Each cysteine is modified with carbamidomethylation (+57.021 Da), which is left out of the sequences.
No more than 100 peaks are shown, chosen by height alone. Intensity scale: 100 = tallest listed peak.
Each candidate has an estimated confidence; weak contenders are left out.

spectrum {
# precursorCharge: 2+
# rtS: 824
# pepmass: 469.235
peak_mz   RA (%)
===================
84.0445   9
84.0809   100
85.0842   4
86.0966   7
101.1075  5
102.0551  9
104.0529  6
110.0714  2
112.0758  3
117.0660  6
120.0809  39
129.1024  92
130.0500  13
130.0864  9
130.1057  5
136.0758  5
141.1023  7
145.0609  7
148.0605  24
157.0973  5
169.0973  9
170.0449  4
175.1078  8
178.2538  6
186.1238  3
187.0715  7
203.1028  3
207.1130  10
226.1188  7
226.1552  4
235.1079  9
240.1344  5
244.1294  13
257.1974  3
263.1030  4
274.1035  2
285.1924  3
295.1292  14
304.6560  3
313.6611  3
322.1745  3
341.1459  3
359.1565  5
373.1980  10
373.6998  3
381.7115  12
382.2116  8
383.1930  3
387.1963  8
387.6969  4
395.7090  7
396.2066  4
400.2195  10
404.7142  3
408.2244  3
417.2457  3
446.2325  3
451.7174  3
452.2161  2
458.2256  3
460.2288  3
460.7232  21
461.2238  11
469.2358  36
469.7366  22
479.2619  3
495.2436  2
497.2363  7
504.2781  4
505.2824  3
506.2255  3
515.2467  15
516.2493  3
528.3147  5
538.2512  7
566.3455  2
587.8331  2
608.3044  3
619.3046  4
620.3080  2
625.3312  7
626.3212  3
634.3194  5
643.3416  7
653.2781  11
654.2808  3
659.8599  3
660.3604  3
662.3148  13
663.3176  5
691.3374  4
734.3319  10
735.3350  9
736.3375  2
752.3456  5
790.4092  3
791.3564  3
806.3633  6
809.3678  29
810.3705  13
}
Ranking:
#1 KGVDKDFE (99%)
Modified residues: none
Chemical formula: C41H64N10O15
Monoisotopic mass: 936.4553 Da
Explained intensity: 57%
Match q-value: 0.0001
Protein: E3 ubiquitin-protein ligase RBBP6 (RBBP6, Q7Z6E9)
Organism: Homo sapiens
Observed mass: 936.455 Da
Order not shown by the fragments: none
Assignments:
mz,ion
84.04,E-H2O immonium
84.08,K-NH3 immonium
85.08,K-NH3 immonium isotope
101.11,a1
102.06,E immonium
120.08,F immonium
130.05,y1-H2O
148.06,y1
169.10,b2-NH3
186.12,b2
257.20,a3
285.19,b3
295.13,y2
313.66,b6-NH3++
322.17,b6++
359.16,int. DKD
383.19,b4-NH3
387.20,b7-NH3++
387.70,b7-NH3++ isotope
395.71,b7++
396.21,b7++ isotope
400.22,b4
458.23,int. VDKD
460.23,precursor-H2O++
460.72,precursor-NH3++
461.22,precursor-NH3++ isotope
469.24,precursor++
469.74,precursor++ isotope
506.23,int. DKDF
528.31,b5
538.25,y4
625.33,b6-H2O
626.32,b6-NH3
643.34,b6
653.28,y5
654.28,y5 isotope
734.33,y6-H2O
735.34,y6-H2O isotope
736.34,y6-H2O 2nd isotope
752.35,y6
790.41,b7
791.36,y7-H2O
809.37,y7
810.37,y7 isotope

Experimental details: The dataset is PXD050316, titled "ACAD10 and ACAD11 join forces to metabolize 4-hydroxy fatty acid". Origin (species): Homo sapiens. Recorded for this sample: material: cell lysate affinity pull-down; extract: anti-HA pull-down. The proteins had been digested by Glu-C. Data were collected with HCD fragmentation on Orbitrap Fusion Lumos.